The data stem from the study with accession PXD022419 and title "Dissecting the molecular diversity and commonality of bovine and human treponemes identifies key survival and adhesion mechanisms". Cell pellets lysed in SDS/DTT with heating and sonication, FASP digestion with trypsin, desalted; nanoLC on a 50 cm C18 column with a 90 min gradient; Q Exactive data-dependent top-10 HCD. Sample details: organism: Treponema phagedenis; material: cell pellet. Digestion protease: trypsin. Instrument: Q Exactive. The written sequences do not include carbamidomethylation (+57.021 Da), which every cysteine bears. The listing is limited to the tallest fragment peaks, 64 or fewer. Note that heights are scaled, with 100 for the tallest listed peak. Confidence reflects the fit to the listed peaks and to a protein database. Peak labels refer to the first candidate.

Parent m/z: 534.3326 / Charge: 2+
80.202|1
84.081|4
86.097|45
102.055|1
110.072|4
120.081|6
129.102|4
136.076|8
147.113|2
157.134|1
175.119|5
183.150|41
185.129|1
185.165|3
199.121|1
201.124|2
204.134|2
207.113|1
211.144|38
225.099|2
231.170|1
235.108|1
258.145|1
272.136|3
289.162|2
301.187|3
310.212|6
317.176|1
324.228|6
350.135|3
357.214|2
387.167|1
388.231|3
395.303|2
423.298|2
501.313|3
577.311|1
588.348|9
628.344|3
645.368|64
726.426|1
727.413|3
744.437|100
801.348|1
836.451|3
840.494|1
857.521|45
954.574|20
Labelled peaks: 86.097 immonium L/I | 175.119 y1 | 183.150 a2 | 201.124 internal SL | 211.144 b2 | 258.145 internal GSL | 272.136 y2-NH3 | 289.162 y2 | 310.212 internal PIV | 324.228 b3 | 357.214 internal IVGS | 388.231 y3 | 395.303 a4 | 423.298 b4 | 501.313 y4 | 588.348 y5 | 628.344 y6-NH3 | 645.368 y6 | 726.426 y7-H2O | 727.413 y7-NH3 | 744.437 y7 | 840.494 y8-NH3 | 857.521 y8 | 954.574 y9
Best match: LPIVGSLVNR (0.99)
Modifications: none; Elemental formula: C48H86N14O13; Calculated mass: 1066.6499 Da; Error: +0.7 ppm; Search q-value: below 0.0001; Source protein: Tetratricopeptide repeat protein (FUT82_15070, A0A0B7GWD4); Measured neutral mass: 1066.651 Da; Stretches of unproven order: none